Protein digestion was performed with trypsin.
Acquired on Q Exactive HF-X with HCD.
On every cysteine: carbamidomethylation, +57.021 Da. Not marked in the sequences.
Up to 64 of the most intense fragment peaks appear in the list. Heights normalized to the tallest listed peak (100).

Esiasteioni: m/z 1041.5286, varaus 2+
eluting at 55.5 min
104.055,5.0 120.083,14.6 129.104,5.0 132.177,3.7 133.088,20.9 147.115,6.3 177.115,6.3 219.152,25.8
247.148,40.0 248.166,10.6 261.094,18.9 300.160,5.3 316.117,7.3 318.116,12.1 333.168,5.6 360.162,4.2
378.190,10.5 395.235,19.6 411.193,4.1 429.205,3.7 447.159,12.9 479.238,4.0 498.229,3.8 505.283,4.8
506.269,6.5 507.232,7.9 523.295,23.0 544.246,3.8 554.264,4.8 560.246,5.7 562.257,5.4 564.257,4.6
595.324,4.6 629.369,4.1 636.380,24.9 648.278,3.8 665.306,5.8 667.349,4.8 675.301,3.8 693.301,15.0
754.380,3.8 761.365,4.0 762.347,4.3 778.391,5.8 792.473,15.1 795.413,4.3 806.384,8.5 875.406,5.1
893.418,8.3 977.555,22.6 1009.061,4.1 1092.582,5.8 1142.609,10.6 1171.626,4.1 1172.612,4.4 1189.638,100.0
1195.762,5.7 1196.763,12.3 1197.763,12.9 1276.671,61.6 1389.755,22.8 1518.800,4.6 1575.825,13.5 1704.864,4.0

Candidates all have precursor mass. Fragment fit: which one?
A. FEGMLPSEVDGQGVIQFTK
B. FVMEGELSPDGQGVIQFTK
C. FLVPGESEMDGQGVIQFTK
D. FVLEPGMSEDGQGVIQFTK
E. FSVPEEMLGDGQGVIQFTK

The answer is B, FVMEGELSPDGQGVIQFTK.

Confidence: high
Marked peaks:
104.055 Imm-M
120.083 Imm-F
129.104 y1-H2O
147.115 y1
219.152 a2
247.148 b2
248.166 y2
261.094 int. ME
300.160 int. GEL
316.117 int. EGE
318.116 int. MEG
360.162 int. VME
378.190 b3
395.235 y3
429.205 int. EGEL
447.159 int. MEGE
479.238 a4
505.283 y4-H2O
506.269 y4-NH3
507.232 b4
523.295 y4
554.264 int. PDGQGV
564.257 b5
595.324 y11 2+
636.380 y5
665.306 a6
693.301 b6
778.391 a7
792.473 y7
806.384 b7
875.406 b8-H2O
893.418 b8
977.555 y9
1092.582 y10
1171.626 y11-H2O
1172.612 y11-NH3
1189.638 y11
1276.671 y12
1389.755 y13
1518.800 y14
1575.825 y15
1704.864 y16